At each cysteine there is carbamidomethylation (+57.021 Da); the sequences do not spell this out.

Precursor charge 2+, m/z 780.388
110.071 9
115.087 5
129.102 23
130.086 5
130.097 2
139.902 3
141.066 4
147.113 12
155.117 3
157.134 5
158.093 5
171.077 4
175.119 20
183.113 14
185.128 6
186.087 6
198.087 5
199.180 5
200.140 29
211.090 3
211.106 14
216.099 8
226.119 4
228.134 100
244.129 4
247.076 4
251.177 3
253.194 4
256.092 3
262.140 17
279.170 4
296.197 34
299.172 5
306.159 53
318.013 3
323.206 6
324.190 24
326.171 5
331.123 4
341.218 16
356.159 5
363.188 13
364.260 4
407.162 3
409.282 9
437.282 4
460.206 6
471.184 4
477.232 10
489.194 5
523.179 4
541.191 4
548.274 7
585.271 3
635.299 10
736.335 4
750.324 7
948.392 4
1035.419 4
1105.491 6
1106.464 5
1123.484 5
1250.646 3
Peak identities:
| m/z | ion |
|---|---|
| 147.113 | y1 |
| 262.140 | y2 |
| 363.188 | y3 |
| 477.232 | y4 |
| 548.274 | y5 |
| 635.299 | y6 |
| 750.324 | y7 |
| 948.392 | y9 |
| 1035.419 | y10 |
| 1106.464 | y11 |
| 228.134 | b2 |
| 341.218 | b3 |
| 129.102 | y1-H2O |
| 130.086 | y1-NH3 |
| 244.129 | y2-H2O |
| 460.206 | y4-NH3 |
| 211.106 | b2-NH3 |
| 323.206 | b3-H2O |
| 324.190 | b3-NH3 |
| 437.282 | b4-NH3 |
| 200.140 | a2 |
| 157.134 | internal-LA-CO |
| 158.093 | internal-AN-CO |
| 185.128 | internal-LA |
| 186.087 | internal-AN |
| 198.087 | internal-NT-H2O |
| 216.099 | internal-NT |
| 256.092 | internal-ASN(-nh3) |
| 331.123 | internal-NTD |
Hits:
1. INILASN(-nh3)TDSANTDK (prob. 70%)

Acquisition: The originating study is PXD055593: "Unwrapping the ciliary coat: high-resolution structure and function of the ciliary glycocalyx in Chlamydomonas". The sample originates from Chlamydomonas reinhardtii. Sample details: strain: M32; genotype: wild type; material: isolated cilia. Digestion protease: trypsin. Tandem mass spectra were obtained on Q Exactive HF by means of HCD fragmentation.